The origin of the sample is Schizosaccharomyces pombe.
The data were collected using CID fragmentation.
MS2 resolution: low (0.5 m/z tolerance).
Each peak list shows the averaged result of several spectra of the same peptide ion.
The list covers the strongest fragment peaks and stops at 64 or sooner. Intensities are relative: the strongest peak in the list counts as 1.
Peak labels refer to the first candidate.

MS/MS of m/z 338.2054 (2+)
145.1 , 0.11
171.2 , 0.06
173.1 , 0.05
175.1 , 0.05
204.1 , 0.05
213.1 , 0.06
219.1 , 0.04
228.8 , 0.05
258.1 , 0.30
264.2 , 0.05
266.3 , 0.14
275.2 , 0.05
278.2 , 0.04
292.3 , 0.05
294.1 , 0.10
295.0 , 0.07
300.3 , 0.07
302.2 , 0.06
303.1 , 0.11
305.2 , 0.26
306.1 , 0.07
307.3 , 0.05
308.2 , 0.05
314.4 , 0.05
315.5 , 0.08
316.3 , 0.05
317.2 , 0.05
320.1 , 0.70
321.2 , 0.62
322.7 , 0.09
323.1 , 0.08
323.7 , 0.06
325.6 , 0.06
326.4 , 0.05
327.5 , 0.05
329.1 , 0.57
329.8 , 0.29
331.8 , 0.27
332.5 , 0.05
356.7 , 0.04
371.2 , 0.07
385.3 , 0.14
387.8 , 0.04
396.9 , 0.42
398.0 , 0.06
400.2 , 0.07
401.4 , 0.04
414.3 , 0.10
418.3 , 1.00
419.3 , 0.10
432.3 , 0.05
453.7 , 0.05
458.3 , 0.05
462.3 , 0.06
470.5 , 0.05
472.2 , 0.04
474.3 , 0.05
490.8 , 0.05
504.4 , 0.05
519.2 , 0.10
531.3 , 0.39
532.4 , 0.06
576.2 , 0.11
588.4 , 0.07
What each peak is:
145.1	b2
204.1	y2
258.1	b3
266.3	y5 2+
305.2	y3
329.1	precursor-H2O 2+
371.2	b4
418.3	y4
419.3	y4 M+1
472.2	b5
531.3	y5
532.4	y5 M+1
588.4	y6
Possible peptides: {"SGILTGK": "95%"}
Chemical formula: C29H54N8O10
Theoretical neutral mass: 674.3963 Da
Organism: Schizosaccharomyces pombe
Order not shown by the fragments: G6-K7